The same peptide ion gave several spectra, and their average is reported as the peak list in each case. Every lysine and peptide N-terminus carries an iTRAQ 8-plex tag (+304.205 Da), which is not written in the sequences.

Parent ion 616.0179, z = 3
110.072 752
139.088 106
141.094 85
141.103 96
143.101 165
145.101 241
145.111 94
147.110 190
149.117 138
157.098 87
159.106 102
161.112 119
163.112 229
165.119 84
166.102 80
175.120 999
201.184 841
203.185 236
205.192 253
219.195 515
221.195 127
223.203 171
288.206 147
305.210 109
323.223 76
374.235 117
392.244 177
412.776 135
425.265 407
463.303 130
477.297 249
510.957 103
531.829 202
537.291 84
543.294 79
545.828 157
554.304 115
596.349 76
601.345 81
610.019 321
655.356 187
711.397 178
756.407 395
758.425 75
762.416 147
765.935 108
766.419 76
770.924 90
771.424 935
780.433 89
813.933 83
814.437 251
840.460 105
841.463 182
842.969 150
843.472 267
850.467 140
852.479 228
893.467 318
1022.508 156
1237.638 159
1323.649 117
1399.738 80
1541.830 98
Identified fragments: 175.120 y1 +R, 288.206 y2 +L, 425.265 y3 +H, 554.304 y4 +E, 655.356 y5 +T, 756.407 y6 +T, 893.467 y7 +H, 1022.508 y8 +E, 392.244 b1 +S, 412.776 b2++ +K, 477.297 b3++ +E, 545.828 b4++ +H, 596.349 b5++ +T, 711.397 b7++ +TE, 537.291 y4-NH3, 1541.830 b8-NH3, 770.924 b8-H2O++, 771.424 b8-NH3++, 610.019 parent-H2O+++, 110.072 immonium H, 305.210 cleaved tag
Best hit: SKEHTTEHLR
P(correct): 99%
Runners-up: none
Chemical formula: C65[13C]14H132N24[15N]2O24 | Monoisotopic mass: 1845.0318 Da | Explained intensity: 46% | Cleavages seen: 9 of 9 | Protein's organism: Escherichia coli | Stretches of unproven order: none

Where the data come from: Taxon: Escherichia coli. Fragmented by HCD.